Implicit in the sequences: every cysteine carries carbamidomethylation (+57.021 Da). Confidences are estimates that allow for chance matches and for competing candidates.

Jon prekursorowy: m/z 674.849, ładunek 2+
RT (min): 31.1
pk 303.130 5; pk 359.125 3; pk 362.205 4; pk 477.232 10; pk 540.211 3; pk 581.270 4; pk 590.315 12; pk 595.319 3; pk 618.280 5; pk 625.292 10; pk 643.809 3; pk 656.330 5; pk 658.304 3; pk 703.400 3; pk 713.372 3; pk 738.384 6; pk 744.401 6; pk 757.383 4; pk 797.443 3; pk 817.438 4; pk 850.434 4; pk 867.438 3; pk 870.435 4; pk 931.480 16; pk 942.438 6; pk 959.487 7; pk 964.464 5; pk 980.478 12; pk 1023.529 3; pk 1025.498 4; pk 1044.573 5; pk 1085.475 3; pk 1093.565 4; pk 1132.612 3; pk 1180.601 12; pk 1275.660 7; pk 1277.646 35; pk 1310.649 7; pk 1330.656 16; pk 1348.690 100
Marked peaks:
mz,ion
625.292,y5
738.384,y6
980.478,y8
1093.565,y9
1180.601,y10
1277.646,y11
870.435,b8-NH3
1348.690,precursor
ID: APSLNQLYTGER
Probability correct: 0.99
Theoretical neutral mass: 1347.6783 Da
Bonds covered: 6 of 11
Source protein: TonB-dependent Receptor Plug Domain (SAMN05444388_10947, A0A1M5RXU6)
Residues: 567-578
Precursor neutral mass: 1347.683 Da
Looks chimeric with: ASGSLNNILDTNK, 2+, precursor 673.85. Ions: b4 303.130, y3 362.205, y4 477.232, y5 590.315, y6 703.400, b8 757.383, y7 817.438, y8 931.480, y9 1044.573, y12 1275.660

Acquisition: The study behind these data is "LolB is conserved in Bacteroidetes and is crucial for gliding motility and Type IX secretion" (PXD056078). The sample was obtained from Flavobacterium johnsoniae. The peptides result from digestion with trypsin. Instrument = timsTOF Pro.